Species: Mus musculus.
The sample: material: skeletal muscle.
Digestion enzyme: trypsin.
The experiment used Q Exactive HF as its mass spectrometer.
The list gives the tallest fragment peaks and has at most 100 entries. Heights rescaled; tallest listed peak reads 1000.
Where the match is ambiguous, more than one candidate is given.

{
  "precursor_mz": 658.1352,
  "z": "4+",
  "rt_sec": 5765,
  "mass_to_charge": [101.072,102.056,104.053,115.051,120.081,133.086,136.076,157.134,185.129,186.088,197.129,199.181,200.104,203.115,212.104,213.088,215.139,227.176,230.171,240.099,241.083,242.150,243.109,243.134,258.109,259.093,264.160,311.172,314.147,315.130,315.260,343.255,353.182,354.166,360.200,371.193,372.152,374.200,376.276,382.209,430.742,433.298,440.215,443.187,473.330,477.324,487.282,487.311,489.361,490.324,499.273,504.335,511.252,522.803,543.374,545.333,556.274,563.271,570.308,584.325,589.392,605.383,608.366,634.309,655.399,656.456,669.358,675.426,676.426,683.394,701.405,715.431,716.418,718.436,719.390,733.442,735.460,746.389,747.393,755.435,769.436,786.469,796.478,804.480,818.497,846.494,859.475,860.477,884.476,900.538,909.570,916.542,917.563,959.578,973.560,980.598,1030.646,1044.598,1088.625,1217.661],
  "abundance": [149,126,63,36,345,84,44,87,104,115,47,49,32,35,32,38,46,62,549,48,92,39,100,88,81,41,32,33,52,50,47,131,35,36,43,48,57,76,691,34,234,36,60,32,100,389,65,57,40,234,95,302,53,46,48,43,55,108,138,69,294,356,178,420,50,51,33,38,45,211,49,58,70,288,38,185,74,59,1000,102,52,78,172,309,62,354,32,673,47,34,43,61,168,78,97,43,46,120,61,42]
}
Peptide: [TMT6plex]-M[Oxidation]ADAIILAIAGGQELLAQTQK[TMT6plex] - very strong
Formula: C110[13C]8H203N27[15N]2O35S
Monoisotopic mass: 2628.4926 Da
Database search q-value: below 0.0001
Ions assigned: Q immonium 101.072 | E immonium 102.056 | M immonium 104.053 | int(AGG) 186.088 | cleaved tag 230.171 | int(IAG) 242.150 | int(GGQ) 243.109 | int(ADA) 258.109 | int(AGGQ) 314.147 | int(GQE) 315.130 | int(QEL-H2O) 353.182 | int(QEL) 371.193 | int(GGQE) 372.152 | y1 376.276 | y2-NH3 487.311 | b3-CH4SO 499.273 | y2 504.335 | b3 563.271 | b4-CH4SO 570.308 | y3 605.383 | b4 634.309 | b5-CH4SO 683.394 | y11^2 701.405 | y4-H2O 715.431 | y4-NH3 716.418 | y4 733.442 | b5 747.393 | y5-H2O 786.469 | b6-CH4SO 796.478 | y5 804.480 | b6 860.477 | y6-NH3 900.538 | y6 917.563 | b7 973.560 | b8-CH4SO 980.598 | y7 1030.646 | b8 1044.598